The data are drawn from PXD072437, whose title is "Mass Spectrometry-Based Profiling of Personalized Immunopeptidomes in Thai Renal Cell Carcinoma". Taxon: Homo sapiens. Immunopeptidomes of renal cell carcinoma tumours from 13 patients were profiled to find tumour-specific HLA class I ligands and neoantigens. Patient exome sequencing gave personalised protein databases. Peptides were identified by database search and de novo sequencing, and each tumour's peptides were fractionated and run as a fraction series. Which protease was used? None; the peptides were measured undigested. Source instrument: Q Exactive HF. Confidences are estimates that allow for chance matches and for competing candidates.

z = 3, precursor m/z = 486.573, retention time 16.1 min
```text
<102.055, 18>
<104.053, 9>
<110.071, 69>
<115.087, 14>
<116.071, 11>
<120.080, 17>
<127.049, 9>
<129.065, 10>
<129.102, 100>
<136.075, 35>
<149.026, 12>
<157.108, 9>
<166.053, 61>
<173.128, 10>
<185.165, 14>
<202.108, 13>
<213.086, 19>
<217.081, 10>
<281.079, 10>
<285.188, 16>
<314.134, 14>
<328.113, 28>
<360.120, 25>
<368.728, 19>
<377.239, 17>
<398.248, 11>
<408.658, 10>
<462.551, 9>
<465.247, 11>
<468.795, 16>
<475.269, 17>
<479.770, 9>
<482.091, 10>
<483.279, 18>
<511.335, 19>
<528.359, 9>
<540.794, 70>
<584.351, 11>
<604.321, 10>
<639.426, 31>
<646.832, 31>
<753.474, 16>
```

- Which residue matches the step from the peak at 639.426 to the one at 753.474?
  Gap 114.048: asparagine (N), residue mass 114.043.

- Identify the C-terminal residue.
  That is methionine (M).

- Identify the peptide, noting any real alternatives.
    RQILKNPDDPDM(ox) (near certain, 99%)

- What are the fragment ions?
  [(102.055, "y1-CH4SO"), (104.053, "imm. M"), (166.053, "y1"), (217.081, "y2-CH4SO"), (281.079, "y2"), (314.134, "y3-CH4SO"), (328.113, "PDD internal"), (360.120, "y3-H2O"), (368.728, "b6-NH3++"), (377.239, "b6++"), (398.248, "b3"), (483.279, "b8++"), (511.335, "b4"), (540.794, "b9++"), (639.426, "b5"), (646.832, "b11++"), (753.474, "b6")]

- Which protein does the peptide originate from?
  Filaggrin (FLG, P20930), residues 42 to 53.

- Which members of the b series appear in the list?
  b3, b4, b5, b6, b8, b9 and b11.